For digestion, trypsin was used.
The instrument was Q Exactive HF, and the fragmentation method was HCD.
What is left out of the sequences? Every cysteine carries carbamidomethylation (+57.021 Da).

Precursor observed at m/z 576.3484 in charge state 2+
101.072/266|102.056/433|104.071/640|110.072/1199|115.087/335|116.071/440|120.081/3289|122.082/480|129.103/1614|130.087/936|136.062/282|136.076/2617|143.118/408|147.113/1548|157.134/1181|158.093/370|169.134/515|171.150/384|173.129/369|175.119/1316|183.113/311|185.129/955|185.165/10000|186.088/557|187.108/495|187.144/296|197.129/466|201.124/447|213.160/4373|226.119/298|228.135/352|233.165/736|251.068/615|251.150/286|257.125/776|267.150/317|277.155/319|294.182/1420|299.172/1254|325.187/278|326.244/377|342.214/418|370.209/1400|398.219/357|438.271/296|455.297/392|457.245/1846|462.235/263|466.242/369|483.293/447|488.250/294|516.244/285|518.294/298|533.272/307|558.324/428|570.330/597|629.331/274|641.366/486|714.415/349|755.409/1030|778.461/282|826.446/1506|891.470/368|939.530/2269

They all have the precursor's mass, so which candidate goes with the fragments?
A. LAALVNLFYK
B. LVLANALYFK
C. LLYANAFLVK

LVLANALYFK, labeled B.

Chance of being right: 98%
Fragment matches: a2 (185.165) | b2 (213.160) | imm. F (120.081) | imm. Y (136.076) | y8 (939.530) | y3 (457.245) | y1-H2O (129.103) | y1 (147.113) | y7 (826.446) | y2 (294.182) | int LANA (370.209) | int LAN (299.172) | int LA-CO (157.134) | y6 (755.409) | int LA (185.129) | y1-NH3 (130.087) | int ANA (257.125) | y4 (570.330) | int AN (186.088) | y5 (641.366) | b3 (326.244) | int AN-CO (158.093) | y2-NH3 (277.155) | int NALY (462.235)